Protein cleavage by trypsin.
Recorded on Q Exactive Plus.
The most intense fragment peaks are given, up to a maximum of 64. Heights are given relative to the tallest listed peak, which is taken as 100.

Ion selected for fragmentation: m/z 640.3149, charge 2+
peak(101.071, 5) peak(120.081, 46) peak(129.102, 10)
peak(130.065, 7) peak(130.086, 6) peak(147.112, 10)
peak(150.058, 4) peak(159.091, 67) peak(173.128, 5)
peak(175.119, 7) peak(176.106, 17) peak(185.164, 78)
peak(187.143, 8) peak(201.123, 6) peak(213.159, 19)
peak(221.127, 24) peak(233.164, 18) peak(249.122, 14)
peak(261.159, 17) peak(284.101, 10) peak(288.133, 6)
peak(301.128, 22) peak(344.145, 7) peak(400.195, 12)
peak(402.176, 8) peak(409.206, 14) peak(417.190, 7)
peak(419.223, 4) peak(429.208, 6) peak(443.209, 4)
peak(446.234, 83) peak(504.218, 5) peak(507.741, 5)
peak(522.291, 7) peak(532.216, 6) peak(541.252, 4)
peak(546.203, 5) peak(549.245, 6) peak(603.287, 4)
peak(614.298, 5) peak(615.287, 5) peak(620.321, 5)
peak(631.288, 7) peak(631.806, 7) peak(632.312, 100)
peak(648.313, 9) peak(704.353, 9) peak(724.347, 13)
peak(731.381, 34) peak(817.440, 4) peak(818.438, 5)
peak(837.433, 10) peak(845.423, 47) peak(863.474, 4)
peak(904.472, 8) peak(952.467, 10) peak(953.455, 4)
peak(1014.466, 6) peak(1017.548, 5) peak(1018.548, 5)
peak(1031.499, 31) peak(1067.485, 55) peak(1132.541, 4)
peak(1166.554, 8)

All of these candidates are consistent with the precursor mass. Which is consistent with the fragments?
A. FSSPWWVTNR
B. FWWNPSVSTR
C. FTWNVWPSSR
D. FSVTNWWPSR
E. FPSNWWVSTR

Candidate C.

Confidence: 99%
Peak assignments: {"immonium F": 120.08, "immonium W": 159.09, "y1": 175.12, "a2": 221.13, "b2": 249.12, "internal TW": 288.13, "internal WN": 301.13, "internal WNV": 400.20, "internal TWN": 402.18, "b3-H2O": 417.19, "y4-NH3": 429.21, "y4": 446.23, "y8-NH3²⁺": 507.74, "b4-NH3": 532.22, "b4": 549.25, "y5-H2O": 614.30, "y5-NH3": 615.29, "a5": 620.32, "b5-NH3": 631.29, "y5": 632.31, "b5": 648.31, "y6": 731.38, "y7": 845.42, "y8-NH3": 1014.47, "y8": 1031.50, "y9": 1132.54}